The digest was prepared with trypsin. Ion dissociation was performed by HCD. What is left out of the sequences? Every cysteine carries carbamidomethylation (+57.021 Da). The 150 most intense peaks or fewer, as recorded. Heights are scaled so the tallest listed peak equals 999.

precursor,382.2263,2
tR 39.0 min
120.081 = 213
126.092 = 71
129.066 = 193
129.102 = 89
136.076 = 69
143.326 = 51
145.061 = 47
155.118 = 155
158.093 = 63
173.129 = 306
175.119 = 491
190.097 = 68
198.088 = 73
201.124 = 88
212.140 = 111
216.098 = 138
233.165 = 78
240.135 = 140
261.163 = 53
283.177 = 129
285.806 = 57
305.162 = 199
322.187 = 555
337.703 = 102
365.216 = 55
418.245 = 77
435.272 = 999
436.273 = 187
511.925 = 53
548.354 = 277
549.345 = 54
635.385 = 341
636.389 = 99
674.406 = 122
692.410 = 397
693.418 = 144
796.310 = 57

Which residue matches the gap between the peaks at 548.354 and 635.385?
Gap 87.031: serine (S), residue mass 87.032.

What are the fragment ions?
y1 +R = 175.119, y2 +F = 322.187, y3 +I = 435.272, y4 +L = 548.354, y5 +S = 635.385, y6 +G = 692.410, b2 +AG = 129.066, b3 +S = 216.098, y1-NH3 = 158.093, y2-NH3 = 305.162, y3-NH3 = 418.245, y6-H2O = 674.406, y6-H2O^2+ = 337.703, b3-H2O = 198.088, GS internal = 145.061, SL-CO internal = 173.129, SL internal = 201.124, imm(F) = 120.081, y3 13C = 436.273, y5 13C = 636.389, y6 13C = 693.418

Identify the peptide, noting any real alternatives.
{"AGSLIFR": 0.99}